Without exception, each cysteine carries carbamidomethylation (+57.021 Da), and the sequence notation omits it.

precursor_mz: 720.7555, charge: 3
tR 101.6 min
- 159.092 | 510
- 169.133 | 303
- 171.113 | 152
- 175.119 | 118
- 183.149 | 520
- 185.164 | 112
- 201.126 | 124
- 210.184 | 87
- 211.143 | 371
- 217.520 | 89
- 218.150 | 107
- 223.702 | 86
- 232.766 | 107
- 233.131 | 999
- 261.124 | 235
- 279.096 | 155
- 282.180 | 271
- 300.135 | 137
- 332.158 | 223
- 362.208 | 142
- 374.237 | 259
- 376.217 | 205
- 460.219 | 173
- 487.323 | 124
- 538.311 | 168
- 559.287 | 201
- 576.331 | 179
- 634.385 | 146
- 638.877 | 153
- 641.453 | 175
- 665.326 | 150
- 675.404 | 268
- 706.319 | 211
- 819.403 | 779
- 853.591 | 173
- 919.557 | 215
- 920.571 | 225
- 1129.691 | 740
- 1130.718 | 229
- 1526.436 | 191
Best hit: M[Oxidation]IPYAAGVIVPLALTFLVQK (90%)
Molecular formula: C104H170N22O25S; Matched intensity: 44%; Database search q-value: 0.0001
Peak assignments: 233.13 -> a_2, 819.40 -> b_8, 1129.69 -> y_10, 282.18 -> int(PLA), 374.24 -> y_3, 261.12 -> b_2, 332.16 -> int(PYA), 919.56 -> y_8, 559.29 -> int(PYAAGV), 460.22 -> int(PYAAG), 634.39 -> y_5, 487.32 -> y_4

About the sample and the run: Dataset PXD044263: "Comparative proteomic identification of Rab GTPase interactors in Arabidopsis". Sample: Arabidopsis thaliana. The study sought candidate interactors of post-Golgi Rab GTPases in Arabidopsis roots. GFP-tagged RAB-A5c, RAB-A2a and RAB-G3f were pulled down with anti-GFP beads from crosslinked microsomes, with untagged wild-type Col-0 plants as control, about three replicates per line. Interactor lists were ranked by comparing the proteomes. Sample conditions: strain: Col-0; material: roots; treatment: naphthyl acetic acid; dose: 5 µM; time: 3 days after treatment (17 days growth); medium: 0.3x Murashige and Skoog, 1% sucrose, liquid; extract: anti-GFP co-immunoprecipitation of crosslinked microsomes. Proteins were digested with trypsin. Data acquired on Q Exactive.